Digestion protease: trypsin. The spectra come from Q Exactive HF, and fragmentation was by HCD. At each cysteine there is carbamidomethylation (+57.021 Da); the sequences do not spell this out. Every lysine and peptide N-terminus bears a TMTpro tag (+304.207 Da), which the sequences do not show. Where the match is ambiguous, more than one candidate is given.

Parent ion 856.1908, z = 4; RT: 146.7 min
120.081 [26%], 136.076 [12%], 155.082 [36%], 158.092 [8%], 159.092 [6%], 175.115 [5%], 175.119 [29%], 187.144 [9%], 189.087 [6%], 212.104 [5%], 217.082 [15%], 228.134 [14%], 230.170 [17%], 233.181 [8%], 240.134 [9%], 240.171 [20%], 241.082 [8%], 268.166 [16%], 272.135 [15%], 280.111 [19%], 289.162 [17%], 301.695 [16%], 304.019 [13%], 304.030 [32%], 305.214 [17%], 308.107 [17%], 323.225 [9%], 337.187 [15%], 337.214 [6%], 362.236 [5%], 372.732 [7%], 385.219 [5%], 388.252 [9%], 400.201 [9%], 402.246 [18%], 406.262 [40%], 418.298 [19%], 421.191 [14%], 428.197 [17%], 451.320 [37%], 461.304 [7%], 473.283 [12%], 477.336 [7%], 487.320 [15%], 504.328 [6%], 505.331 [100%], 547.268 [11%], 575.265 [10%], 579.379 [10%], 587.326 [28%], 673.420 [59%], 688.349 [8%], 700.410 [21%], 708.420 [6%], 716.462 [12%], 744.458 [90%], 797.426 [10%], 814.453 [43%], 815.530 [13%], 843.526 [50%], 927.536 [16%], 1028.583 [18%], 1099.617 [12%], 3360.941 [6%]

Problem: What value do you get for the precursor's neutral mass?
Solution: 3420.734 Da, calculated as (m/z − 1.00728) × 4.

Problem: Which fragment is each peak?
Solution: y1 +R = 175.119 | y2 +N = 289.162 | y3 +I = 402.246 | y4 +A = 473.283 | y5 +N = 587.326 | y6 +L = 700.410 | y7 +N = 814.453 | y8 +L = 927.536 | y9 +T = 1028.583 | y10 +A = 1099.617 | b1 +T = 406.262 | b2 +V = 505.331 | b4 +PA = 673.420 | b5 +A = 744.458 | b6 +V = 843.526 | y1-NH3 = 158.092 | y2-NH3 = 272.135 | y3-NH3 = 385.219 | y7-NH3 = 797.426 | b2-H2O = 487.320 | a2 = 477.336 | a5 = 716.462 | a6 = 815.530 | internal-PG = 155.082 | internal-SE-CO = 189.087 | internal-SE = 217.082 | internal-LN = 228.134 | internal-PAA = 240.134 | internal-VPA = 268.166 | internal-CF-CO = 280.111 | internal-CF = 308.107 | internal-ICF = 421.191 | internal-PGIC = 428.197 | internal-PGICF = 575.265 | internal-PGICFL = 688.349 | imm F = 120.081 | tag ion = 305.214

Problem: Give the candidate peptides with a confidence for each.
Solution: TVPAAVPGICFLSGGMSEEDATLNLNAINR
Confidence: secure
Not ruled out: none

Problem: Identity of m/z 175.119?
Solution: m/z 175.119 is y1: the last residue (R), charge 1+.

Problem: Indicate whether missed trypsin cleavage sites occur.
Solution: Missed sites: 0.

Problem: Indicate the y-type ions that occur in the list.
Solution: y1, y2, y3, y4, y5, y6, y7, y8, y9 and y10.